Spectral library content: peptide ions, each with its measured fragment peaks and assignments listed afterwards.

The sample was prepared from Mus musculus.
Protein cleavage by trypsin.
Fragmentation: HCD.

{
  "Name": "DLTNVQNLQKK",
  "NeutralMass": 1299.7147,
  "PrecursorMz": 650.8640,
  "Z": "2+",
  "mz_array": [101.071, 104.053, 129.066, 129.102, 130.086, 136.076, 147.113, 183.113, 186.124, 201.123, 213.087, 216.098, 218.150, 228.134, 229.118, 239.150, 240.098, 240.134, 275.208, 311.171, 312.155, 330.166, 339.166, 356.193, 385.255, 386.239, 403.266, 426.198, 516.350, 607.652, 607.987, 630.393, 643.378, 740.442, 741.425, 758.451, 857.520, 954.538, 971.563, 1072.611],
  "intensity_array": [6, 10, 7, 27, 9, 8, 14, 6, 6, 100, 5, 20, 6, 6, 32, 8, 7, 8, 12, 5, 13, 8, 9, 8, 6, 7, 7, 8, 7, 10, 8, 13, 8, 6, 15, 18, 17, 6, 14, 12],
  "ann": ["Q immonium", "", "", "y1-18", "y1-17", "", "y1", "", "", "a2", "", "int TN", "", "int VQ", "b2", "", "", "", "y2", "", "b3-18", "b3", "", "int QNL", "y3-18", "y3-17", "y3", "b4-18", "y4", "", "", "y5", "", "", "y6-17", "y6", "y7", "y8-17", "y8", "y9"]
}
Match probability: 99%